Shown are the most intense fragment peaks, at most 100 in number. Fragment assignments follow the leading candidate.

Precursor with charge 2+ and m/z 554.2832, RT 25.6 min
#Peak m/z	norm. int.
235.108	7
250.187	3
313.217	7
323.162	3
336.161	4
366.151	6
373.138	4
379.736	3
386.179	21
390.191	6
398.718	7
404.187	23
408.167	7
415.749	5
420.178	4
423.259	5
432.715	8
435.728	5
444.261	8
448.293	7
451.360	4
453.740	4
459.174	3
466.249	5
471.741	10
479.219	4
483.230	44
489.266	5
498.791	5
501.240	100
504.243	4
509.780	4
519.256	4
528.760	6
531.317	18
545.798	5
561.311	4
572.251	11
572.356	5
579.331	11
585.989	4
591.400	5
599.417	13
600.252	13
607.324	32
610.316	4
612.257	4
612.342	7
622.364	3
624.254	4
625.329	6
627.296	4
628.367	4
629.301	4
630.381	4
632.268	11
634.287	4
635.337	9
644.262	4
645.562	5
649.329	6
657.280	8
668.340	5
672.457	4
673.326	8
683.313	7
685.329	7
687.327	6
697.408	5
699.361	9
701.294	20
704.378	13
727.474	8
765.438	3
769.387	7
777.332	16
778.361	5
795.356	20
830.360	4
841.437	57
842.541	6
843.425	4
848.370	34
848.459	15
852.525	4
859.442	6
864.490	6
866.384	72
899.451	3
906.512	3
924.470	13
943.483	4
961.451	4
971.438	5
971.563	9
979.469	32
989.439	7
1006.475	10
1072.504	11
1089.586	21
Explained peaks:
235.11,int. AY
313.22,b3
336.16,int. PHT
366.15,int. AYM
386.18,y3-18
404.19,y3
471.74,b8^2
483.23,y4-18
501.24,y4
579.33,a5
607.32,b5
632.27,y5
687.33,b6-17
704.38,b6
777.33,y6-18
795.36,y6
841.44,b7
848.37,y7-18
866.38,y7
924.47,b8-18
961.45,y8-18
979.47,y8
Call: KLAYMPHTF
Match confidence: secure
Other candidates: nothing close
Theoretical neutral mass: 1106.5583 Da | Mass error: -5.8 ppm | Protein: UDP-N-acetylglucosamine--peptide N-acetylglucosaminyltransferase 110 kDa subunit (OGT, O15294) | Location: 695-703 | Protein's organism: Homo sapiens | Order not fixed by the main ion series: none

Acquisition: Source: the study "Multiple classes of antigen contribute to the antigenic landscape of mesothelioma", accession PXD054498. The sample derives from Homo sapiens. Sample conditions: material: pleural effusion cells; clinical group: epithelioid malignant pleural mesothelioma; extract: HLA class I peptides (W6/32 immunoprecipitation). Digestion protocol: none (no protease). Data acquired on Bruker Daltonics timsTOF series.